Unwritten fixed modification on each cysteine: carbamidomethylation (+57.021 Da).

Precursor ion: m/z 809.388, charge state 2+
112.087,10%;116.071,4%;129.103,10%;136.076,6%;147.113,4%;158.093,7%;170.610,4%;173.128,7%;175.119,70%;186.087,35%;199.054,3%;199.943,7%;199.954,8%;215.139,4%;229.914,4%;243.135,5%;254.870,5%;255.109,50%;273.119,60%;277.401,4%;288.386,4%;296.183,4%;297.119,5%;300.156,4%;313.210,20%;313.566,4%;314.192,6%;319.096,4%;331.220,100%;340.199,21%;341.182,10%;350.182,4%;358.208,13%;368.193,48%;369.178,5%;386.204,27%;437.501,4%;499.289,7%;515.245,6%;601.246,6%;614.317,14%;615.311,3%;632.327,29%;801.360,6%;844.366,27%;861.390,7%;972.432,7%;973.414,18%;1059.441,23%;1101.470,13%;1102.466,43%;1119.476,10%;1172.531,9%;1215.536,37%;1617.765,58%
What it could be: {"ANSLIEEGGDWDRR": "99%"}
Modifications: none | Chemical formula: C67H104N22O25 | Monoisotopic mass: 1616.7543 Da | Matched intensity: 81% | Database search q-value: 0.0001 | Source protein: 26S proteasome non-ATPase regulatory subunit 6 (G4VGE8) | Organism: Schistosoma mansoni | Neutral mass: 1616.761 Da
Interpreted peaks: 112.087 (imm(R-NH3)), 158.093 (a2), 175.119 (y1), 186.087 (b2), 215.139 (internal IE-CO), 243.135 (internal IE), 255.109 (b3-H2O), 273.119 (b3), 313.210 (y2-H2O), 314.192 (y2-NH3), 331.220 (y2), 358.208 (a4), 368.193 (b4-H2O), 369.178 (b4-NH3), 386.204 (b4), 499.289 (b5), 614.317 (y4-H2O), 632.327 (y4), 844.366 (y7-NH3), 861.390 (y7), 972.432 (y8-H2O), 973.414 (y8-NH3), 1101.470 (y9-H2O), 1102.466 (y9-NH3), 1119.476 (y9), 1172.531 (b11), 1215.536 (y10-NH3), 1617.765 (parent)

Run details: Sampled organism(s): Schistosoma mansoni. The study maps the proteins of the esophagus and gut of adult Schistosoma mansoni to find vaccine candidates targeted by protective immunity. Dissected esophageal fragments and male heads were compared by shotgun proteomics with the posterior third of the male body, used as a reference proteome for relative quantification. Conditions of this sample: material: esophageal fragment; time: adult, 45 days after mouse infection. Peptides were produced with trypsin as the protease.